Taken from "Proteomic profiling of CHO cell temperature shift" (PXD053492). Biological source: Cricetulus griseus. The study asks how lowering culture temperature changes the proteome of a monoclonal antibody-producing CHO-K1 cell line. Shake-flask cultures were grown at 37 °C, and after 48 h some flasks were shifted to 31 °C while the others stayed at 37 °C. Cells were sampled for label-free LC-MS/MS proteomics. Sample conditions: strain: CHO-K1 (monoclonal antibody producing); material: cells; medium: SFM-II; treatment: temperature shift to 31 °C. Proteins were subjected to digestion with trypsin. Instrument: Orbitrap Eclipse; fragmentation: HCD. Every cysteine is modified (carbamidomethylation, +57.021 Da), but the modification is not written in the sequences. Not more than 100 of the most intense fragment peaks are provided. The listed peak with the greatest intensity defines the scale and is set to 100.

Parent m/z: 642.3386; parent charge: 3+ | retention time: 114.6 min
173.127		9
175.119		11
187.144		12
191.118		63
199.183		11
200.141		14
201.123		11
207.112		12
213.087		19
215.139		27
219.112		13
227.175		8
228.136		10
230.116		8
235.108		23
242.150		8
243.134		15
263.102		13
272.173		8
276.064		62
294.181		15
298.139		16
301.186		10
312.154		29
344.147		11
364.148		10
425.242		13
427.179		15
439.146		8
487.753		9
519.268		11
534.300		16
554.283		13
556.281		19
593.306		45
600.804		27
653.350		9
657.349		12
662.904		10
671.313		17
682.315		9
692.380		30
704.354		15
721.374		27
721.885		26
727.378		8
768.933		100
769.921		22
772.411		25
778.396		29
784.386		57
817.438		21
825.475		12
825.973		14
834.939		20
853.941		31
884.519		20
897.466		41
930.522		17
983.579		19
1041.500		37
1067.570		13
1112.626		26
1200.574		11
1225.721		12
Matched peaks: 301.186 = y3, 884.519 = y8, 983.579 = y9, 1112.626 = y10, 1225.721 = y11, 662.904 = y12 2+, 768.933 = y14 2+, 825.475 = y15 2+, 276.064 = b2, 1041.500 = b9, 312.154 = int PDV, 425.242 = int IPDV, 554.283 = int PDVLE, 653.350 = int PDVLEV, 825.973 = y15 2+ M+1
Interpretation: DCIPDVLEVINKVEGPK
ID confidence: almost certain
Modifications: only the fixed ones
Precursor mass error: -1.9 ppm
Explained intensity: 29%
Bonds covered: 8 of 16
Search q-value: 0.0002
From protein: Oncostatin-M-specific receptor subunit beta (Osmr, A0A9J7JFG1)
Species: Cricetulus griseus
Precursor neutral mass: 1923.994 Da
Residues the ladder does not order: D1-C2, P4-D5, I10-E14, G15-K17